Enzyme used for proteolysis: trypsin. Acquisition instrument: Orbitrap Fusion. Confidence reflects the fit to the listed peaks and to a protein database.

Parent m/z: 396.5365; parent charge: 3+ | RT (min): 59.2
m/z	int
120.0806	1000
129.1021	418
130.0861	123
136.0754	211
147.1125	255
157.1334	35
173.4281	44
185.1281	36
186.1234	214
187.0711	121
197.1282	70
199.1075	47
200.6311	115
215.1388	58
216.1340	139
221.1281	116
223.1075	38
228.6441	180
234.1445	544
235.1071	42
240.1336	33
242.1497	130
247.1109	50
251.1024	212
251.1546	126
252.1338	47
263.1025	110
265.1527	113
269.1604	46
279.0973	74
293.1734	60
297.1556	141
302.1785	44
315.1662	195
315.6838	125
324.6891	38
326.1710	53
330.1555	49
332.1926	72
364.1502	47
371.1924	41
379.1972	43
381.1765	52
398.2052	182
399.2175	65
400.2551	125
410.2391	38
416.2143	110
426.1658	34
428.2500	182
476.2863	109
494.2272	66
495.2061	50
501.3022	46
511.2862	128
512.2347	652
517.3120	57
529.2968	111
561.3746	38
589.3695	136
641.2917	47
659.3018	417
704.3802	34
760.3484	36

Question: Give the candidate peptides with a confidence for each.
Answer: GKEITFDYSK (99%)

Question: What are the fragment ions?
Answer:
| m/z | ion |
|---|---|
| 147.1125 | y1 |
| 234.1445 | y2 |
| 199.1075 | y3++ |
| 512.2347 | y4 |
| 659.3018 | y5 |
| 330.1555 | y5++ |
| 760.3484 | y6 |
| 186.1234 | b2 |
| 315.1662 | b3 |
| 428.2500 | b4 |
| 529.2968 | b5 |
| 265.1527 | b5++ |
| 129.1021 | y1-H2O |
| 130.0861 | y1-NH3 |
| 216.1340 | y2-H2O |
| 379.1972 | y3-H2O |
| 494.2272 | y4-H2O |
| 495.2061 | y4-NH3 |
| 641.2917 | y5-H2O |
| 297.1556 | b3-H2O |
| 410.2391 | b4-H2O |
| 511.2862 | b5-H2O |
| 400.2551 | a4 |
| 501.3022 | a5 |
| 197.1282 | internal IT-H2O |
| 215.1388 | internal IT |
| 223.1075 | internal YS-CO |
| 235.1071 | internal FD-CO |
| 251.1024 | internal YS |
| 263.1025 | internal FD |
| 279.0973 | internal DY |
| 364.1502 | internal TFD |
| 426.1658 | internal FDY |
| 120.0806 | immonium F |
| 136.0754 | immonium Y |

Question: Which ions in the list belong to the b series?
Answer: b2, b3, b4 and b5.

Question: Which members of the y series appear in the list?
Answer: y1, y2, y3, y4, y5 and y6.